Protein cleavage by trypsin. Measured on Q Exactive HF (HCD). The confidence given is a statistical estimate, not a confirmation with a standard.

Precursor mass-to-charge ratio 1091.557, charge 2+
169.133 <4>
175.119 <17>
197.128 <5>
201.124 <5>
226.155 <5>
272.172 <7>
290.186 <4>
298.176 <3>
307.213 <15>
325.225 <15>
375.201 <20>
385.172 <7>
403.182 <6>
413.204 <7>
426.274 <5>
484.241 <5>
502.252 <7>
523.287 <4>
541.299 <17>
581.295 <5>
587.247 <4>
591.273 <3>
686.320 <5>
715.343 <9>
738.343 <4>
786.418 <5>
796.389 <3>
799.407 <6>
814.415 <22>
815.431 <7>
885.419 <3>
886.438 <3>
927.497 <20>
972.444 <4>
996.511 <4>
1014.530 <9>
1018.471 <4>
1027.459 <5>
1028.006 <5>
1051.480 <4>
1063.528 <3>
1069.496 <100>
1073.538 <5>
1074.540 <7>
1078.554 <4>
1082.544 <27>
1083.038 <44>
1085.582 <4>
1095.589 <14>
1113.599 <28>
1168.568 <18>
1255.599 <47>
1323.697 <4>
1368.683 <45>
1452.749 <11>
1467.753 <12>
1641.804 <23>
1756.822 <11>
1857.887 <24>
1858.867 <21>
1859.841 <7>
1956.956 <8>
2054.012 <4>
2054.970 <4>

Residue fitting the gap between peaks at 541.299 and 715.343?
The gap is 174.044, which matches cysteine (C) with propionamide, residue mass 174.046.

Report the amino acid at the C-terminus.
R (arginine).

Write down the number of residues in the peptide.
Residue count: 19.

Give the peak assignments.
169.133 internal-PV-28, 175.119 y1, 197.128 internal-PV, 201.124 internal-VT, 226.155 b2, 298.176 internal-PVT, 307.213 b3-18, 325.225 b3, 375.201 y3, 413.204 internal-PVTD, 426.274 b4, 523.287 b5-18, 541.299 b5, 587.247 internal-PVTDC[Propionamide], 591.273 y5, 686.320 internal-PVTDC[Propionamide]V, 715.343 b6, 738.343 y6, 786.418 a7, 814.415 b7, 885.419 y7, 927.497 b8, 972.444 y8, 996.511 b9-18, 1014.530 b9, 1051.480 y9-18, 1069.496 y9, 1082.544 precursor-18^2, 1083.038 precursor-17^2, 1095.589 b10-18, 1113.599 b10, 1168.568 y10, 1255.599 y11, 1368.683 y12, 1467.753 y13, 1641.804 y14, 1756.822 y15, 1857.887 y16, 1956.956 y17, 2054.012 y18

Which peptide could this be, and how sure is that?
1) KPVTDC[Propionamide]VISVPSFFTDAER, probability 90%

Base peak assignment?
What appears at m/z 1069.496 is y9, namely the last 9 residues (PSFFTDAER), charge 1+.

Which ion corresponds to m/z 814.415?
m/z 814.415 is b7: the first 7 residues (KPVTDCV), charge 1+.